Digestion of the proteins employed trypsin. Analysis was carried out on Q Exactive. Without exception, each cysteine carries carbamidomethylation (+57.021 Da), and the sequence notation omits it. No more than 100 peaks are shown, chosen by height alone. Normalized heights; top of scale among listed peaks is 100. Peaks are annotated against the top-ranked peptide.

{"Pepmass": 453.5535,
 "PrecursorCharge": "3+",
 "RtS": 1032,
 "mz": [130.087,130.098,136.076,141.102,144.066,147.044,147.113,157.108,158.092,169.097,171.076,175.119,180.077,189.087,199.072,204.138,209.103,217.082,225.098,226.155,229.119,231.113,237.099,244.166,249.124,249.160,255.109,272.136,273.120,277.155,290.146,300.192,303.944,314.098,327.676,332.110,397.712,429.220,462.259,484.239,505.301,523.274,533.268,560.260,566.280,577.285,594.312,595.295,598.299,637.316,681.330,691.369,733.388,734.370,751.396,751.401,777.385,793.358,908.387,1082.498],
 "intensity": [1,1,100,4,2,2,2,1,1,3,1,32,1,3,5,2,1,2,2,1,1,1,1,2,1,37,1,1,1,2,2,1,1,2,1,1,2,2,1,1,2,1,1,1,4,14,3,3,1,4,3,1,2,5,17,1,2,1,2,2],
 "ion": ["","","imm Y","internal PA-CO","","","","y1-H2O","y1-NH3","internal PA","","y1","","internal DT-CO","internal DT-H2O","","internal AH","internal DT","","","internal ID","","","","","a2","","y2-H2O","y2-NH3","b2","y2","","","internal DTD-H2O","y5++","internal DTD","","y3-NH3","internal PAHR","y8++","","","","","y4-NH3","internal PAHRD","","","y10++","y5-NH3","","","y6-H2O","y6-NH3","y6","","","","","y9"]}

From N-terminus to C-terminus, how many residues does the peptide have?
11 residues.

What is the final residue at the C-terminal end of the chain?
The residue is arginine (R).

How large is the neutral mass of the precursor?
M = (m/z − 1.00728) × 3 = 1357.639 Da.

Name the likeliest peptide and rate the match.
YIDTDPAHRDR (99%)

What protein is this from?
Gelsolin (GSN, Q28372), residues 679 to 689; number of other genes with the same peptide: 1.

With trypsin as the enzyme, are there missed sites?
Yes, 1: after R9.